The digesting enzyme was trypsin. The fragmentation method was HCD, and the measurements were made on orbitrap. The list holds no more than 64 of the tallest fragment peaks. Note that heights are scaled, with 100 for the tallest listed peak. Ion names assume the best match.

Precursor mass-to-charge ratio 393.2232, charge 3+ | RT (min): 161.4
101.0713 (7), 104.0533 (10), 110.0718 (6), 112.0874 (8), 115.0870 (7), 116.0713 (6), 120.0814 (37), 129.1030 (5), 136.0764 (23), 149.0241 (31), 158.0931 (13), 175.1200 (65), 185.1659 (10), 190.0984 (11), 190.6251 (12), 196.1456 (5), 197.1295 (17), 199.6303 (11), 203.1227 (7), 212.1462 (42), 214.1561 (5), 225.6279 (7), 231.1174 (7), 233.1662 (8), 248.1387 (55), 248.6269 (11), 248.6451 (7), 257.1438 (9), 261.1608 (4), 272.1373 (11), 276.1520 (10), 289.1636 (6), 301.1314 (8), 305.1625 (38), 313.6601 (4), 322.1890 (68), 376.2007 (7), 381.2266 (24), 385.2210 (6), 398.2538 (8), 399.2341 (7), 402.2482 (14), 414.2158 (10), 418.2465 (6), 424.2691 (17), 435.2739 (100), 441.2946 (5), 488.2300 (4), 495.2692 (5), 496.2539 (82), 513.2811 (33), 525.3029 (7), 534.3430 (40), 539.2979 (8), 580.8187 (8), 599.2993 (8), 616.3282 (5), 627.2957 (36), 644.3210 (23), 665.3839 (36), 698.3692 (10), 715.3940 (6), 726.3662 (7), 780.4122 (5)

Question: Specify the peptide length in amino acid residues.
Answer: Number of residues: 9.

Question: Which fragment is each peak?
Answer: 175.1200 -> y1, 322.1890 -> y2, 435.2739 -> y3, 534.3430 -> y4, 665.3839 -> y5, 780.4122 -> y6, 525.3029 -> y8²⁺, 398.2538 -> b3, 199.6303 -> b3²⁺, 513.2811 -> b4, 257.1438 -> b4²⁺, 644.3210 -> b5, 158.0931 -> y1-NH3, 305.1625 -> y2-NH3, 418.2465 -> y3-NH3, 381.2266 -> b3-NH3, 190.6251 -> b3-H2O²⁺, 495.2692 -> b4-H2O, 496.2539 -> b4-NH3, 248.1387 -> b4-H2O²⁺, 627.2957 -> b5-NH3, 313.6601 -> b5-H2O²⁺, 726.3662 -> b6-NH3, 101.0713 -> a1, 214.1561 -> a2, 616.3282 -> a5, 203.1227 -> internal MV-CO, 231.1174 -> internal MV, 233.1662 -> internal IF-CO, 261.1608 -> internal IF, 272.1373 -> internal RN(+0.98), 385.2210 -> internal IRN(+0.98), 104.0533 -> Imm-M, 112.0874 -> Imm-R-NH3, 120.0814 -> Imm-F

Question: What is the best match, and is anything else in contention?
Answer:
#1 QIRN(+0.98)MVIFR, 0.99

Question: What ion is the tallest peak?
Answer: For m/z 435.2739, the assignment is y3: the last 3 residues (IFR), charge 1+.

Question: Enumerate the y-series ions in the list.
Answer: y1, y2, y3, y4, y5, y6 and y8.

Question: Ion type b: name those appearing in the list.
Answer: b3, b4 and b5.